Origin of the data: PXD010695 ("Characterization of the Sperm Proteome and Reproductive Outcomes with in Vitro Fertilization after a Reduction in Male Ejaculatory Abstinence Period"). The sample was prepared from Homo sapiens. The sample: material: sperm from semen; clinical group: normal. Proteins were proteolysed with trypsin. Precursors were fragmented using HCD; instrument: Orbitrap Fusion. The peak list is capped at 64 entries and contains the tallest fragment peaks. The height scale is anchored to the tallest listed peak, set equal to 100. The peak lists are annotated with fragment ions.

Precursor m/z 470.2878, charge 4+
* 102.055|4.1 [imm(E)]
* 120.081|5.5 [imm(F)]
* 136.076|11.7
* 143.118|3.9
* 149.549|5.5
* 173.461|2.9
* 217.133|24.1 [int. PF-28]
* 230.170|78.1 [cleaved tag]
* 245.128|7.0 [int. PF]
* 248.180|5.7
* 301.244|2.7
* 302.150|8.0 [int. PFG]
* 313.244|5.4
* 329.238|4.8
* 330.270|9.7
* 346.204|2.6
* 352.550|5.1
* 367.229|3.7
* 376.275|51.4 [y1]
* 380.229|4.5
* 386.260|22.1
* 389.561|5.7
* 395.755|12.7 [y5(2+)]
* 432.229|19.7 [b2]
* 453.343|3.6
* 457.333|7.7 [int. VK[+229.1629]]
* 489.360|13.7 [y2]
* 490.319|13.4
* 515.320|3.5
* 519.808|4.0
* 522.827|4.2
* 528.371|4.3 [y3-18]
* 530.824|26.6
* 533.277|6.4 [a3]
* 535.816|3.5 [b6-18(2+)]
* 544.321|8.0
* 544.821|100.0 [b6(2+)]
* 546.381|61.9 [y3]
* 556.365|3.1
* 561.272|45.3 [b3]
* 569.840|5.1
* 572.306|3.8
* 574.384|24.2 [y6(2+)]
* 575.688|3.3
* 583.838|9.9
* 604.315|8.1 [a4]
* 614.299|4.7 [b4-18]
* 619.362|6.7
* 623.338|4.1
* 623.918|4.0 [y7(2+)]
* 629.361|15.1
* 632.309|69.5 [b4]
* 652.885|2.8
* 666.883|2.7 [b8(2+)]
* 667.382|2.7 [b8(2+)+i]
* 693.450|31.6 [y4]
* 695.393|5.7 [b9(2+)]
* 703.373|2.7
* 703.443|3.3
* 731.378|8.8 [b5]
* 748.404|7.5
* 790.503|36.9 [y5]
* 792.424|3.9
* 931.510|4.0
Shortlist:
  [+229.1629]-SDEAVK[+229.1629]PFGLK[+229.1629] [0.99]
Modifications: a TMT 6/10/11-plex tag on the N-terminus, a TMT 6/10/11-plex tag on K6 and a TMT 6/10/11-plex tag on K11; Molecular formula: C78[13C]12H147N16[15N]3O23; Calculated mass: 1877.1231 Da; Intensity explained: 74%; Cleavages seen: 9 of 10; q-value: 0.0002; Organism: Homo sapiens